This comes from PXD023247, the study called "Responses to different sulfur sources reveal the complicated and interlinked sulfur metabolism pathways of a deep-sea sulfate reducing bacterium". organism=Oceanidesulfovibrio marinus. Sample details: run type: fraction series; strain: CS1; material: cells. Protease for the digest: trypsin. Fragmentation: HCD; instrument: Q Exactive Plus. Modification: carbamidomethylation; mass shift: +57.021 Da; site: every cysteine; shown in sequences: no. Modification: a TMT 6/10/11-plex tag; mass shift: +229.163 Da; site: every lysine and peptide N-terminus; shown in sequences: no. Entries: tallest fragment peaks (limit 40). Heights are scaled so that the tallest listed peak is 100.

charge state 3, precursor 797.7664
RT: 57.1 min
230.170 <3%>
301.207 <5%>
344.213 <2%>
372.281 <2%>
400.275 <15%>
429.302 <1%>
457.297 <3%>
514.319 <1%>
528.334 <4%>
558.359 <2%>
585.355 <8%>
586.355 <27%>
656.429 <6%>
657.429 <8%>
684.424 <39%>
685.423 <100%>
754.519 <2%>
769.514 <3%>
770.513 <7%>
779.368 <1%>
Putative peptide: GVQPLLDAVVDYLPSPDQVH
Match confidence: 0.60
Also possible: another sequence or form, 0.40
Precursor neutral mass: 2390.277 Da
Assignments:
cleaved tag: 230.170
b3: 514.319
y7: 779.368